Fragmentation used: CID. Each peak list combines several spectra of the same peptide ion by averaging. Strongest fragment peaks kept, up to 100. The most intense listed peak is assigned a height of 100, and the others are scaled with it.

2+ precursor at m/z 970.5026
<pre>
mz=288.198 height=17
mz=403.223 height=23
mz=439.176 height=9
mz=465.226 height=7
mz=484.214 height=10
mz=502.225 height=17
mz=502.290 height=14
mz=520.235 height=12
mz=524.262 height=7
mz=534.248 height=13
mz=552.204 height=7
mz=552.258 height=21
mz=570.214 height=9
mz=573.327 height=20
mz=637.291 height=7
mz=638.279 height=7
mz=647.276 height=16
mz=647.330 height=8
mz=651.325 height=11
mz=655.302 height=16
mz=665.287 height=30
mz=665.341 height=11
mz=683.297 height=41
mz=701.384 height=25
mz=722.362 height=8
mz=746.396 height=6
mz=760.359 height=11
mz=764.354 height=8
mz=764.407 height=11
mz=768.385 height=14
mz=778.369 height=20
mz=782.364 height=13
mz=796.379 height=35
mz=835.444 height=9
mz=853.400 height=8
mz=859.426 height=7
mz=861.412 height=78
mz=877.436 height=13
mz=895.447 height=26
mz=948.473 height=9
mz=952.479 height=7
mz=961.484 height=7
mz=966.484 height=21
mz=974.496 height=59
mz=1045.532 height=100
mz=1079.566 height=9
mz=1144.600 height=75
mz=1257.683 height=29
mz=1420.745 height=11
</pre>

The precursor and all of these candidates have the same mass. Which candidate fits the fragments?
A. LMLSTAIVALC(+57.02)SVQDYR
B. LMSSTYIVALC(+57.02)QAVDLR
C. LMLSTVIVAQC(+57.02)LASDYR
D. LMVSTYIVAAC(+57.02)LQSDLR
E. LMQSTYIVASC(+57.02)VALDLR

The answer is B.

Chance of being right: 99%
Fragment assignments: 288.198 y2, 403.223 y3, 502.290 y4, 573.327 y5, 701.384 y6, 861.412 y7, 974.496 y8, 1045.532 y9, 1144.600 y10, 1257.683 y11, 1420.745 y12, 520.235 b5, 683.297 b6, 796.379 b7, 895.447 b8, 966.484 b9, 1079.566 b10, 502.225 b5-H2O, 665.287 b6-H2O, 778.369 b7-H2O, 877.436 b8-H2O, 948.473 b9-H2O, 655.302 a6, 768.385 a7, 961.484 precursor-H2O++, 439.176 internal-SSTY, 465.226 internal-STYI